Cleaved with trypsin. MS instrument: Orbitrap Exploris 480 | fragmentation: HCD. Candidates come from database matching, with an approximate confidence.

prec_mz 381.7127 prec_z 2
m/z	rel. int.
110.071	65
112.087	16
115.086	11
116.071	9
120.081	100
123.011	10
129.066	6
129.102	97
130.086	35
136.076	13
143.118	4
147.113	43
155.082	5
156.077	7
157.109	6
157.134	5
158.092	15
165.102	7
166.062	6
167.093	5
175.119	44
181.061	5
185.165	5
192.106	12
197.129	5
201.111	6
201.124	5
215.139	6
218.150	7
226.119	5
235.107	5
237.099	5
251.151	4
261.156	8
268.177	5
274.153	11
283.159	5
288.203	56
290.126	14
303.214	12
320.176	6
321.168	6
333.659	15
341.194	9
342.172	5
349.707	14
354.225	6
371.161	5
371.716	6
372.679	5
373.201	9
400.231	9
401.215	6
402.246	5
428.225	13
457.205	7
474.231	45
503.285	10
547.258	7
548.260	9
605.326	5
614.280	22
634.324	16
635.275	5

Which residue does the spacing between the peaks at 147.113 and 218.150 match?
They sit 71.037 apart, and that matches alanine (A) (residue mass 71.037).

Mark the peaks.
147.113: y1, 218.150: y2, 503.285: y5, 634.324: y6, 129.102: y1-18, 130.086: y1-17, 201.124: y2-17, 373.201: precursor-17^2+

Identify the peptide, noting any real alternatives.
KMVDAAK (98%)

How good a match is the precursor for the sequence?
The theoretical value, m/z 381.7126, yields a relative error of +0.4 ppm.

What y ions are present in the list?
y1, y2, y5 and y6.